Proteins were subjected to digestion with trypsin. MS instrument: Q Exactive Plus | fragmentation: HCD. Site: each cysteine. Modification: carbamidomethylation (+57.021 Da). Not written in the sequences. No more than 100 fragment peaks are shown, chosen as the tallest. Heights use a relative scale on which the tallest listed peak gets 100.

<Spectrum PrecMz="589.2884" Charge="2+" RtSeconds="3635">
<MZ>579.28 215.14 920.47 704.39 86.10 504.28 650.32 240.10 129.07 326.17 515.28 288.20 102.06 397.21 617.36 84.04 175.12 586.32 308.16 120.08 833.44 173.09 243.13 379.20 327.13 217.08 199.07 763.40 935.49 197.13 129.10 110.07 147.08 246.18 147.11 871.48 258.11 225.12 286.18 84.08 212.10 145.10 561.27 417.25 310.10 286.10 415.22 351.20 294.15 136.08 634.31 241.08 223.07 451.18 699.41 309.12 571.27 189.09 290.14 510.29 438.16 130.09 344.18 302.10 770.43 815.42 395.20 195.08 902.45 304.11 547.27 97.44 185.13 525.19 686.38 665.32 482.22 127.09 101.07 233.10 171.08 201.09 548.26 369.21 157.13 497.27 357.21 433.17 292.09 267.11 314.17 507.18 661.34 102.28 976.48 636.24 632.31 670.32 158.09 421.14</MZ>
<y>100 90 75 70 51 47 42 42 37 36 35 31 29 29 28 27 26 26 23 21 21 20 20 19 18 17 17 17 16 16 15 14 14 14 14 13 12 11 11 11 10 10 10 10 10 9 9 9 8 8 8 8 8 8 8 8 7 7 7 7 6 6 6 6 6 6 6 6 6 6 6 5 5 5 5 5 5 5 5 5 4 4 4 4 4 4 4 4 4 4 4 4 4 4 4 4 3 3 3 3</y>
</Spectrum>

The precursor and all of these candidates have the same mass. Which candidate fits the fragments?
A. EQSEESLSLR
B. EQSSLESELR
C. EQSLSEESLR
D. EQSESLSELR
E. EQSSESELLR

Pick D, EQSESLSELR. The counts of b and y ions that match are 6 for A, 7 for B, 6 for C, 9 for D and 6 for E.

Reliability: high
Marked peaks: 920.47 -> y8; 704.39 -> y6; 86.10 -> immonium L/I; 504.28 -> y4; 240.10 -> b2-H2O; 288.20 -> y2; 102.06 -> a1; 617.36 -> y5; 84.04 -> immonium E-H2O; 175.12 -> y1; 833.44 -> y7; 327.13 -> b3-H2O; 258.11 -> b2; 417.25 -> y3; 286.10 -> internal SES-H2O; 241.08 -> b2-NH3; 815.42 -> y7-H2O; 902.45 -> y8-H2O; 304.11 -> internal SES; 686.38 -> y6-H2O; 101.07 -> immonium Q; 158.09 -> y1-NH3